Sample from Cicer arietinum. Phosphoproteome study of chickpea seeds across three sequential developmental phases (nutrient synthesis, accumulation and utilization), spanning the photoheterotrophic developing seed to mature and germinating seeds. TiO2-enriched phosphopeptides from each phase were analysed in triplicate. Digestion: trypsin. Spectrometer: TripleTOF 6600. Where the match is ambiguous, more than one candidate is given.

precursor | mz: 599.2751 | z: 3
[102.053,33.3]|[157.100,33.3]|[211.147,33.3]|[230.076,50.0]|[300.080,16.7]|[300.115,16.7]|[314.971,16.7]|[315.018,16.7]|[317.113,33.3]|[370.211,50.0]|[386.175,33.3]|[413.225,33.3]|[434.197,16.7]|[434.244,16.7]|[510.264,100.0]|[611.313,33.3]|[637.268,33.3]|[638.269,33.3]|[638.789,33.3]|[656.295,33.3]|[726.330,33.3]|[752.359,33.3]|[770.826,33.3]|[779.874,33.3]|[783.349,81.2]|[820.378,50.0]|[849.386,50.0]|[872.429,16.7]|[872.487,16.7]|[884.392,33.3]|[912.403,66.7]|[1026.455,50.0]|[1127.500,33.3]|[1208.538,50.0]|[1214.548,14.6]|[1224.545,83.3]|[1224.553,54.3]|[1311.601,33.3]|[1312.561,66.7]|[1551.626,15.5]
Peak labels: y4 510.264, y11 1224.545, y7 783.349, y8 912.403, int. ND 230.076, b4 370.211, y15^2 820.378, y9 1026.455, b2 157.100, y5 611.313, y12^2 656.295, y6 726.330, b8-18 752.359, y14^2 770.826, y10 1127.500, y12 1311.601
Peptide: VGVNDSPTNEGDTPHEK (99%)
Mods: none; Molecular formula: C73H114N22O31; Calculated mass: 1794.8020 Da; Precursor mass error: +0.8 ppm; Protein match: Uncharacterized protein LOC101512775 isoform X1 (LOC101512775, A0A1S3EDZ2); Residues: 1890-1906; Organism: Cicer arietinum; Order taken from the database: V1-G2, P14-K17